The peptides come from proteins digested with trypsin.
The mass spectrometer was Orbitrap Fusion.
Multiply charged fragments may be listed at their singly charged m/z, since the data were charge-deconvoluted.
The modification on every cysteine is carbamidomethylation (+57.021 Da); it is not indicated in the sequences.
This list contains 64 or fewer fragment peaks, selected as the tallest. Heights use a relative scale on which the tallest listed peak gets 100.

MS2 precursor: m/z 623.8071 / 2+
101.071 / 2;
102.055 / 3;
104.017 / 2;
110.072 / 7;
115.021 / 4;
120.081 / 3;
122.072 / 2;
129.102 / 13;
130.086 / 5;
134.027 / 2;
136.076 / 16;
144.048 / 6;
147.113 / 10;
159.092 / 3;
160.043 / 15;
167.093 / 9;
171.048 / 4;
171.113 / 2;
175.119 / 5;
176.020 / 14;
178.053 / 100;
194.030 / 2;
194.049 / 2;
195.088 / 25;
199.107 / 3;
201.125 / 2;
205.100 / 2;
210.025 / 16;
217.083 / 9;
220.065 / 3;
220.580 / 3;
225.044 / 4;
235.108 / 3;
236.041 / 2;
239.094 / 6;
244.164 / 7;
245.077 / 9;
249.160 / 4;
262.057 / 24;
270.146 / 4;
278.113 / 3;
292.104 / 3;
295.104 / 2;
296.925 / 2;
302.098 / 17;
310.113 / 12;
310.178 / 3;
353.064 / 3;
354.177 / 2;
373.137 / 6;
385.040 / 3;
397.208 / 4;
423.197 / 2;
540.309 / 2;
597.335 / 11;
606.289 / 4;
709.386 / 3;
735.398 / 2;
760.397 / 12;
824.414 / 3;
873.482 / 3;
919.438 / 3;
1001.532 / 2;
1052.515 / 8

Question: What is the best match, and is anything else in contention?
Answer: GHDIDAAGLSYK
Posterior probability: 99%
Next best: n/a

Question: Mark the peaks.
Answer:
110.07,immonium H
129.10,y1-H2O
130.09,y1-NH3
136.08,immonium Y
147.11,y1
167.09,a2
195.09,b2
292.10,b3-H2O
310.11,b3
310.18,y2
397.21,y3
423.20,b4
709.39,y7
824.41,y8
1052.52,y10

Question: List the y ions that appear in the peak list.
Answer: y1, y2, y3, y7, y8 and y10.

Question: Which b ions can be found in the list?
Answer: b2, b3 and b4.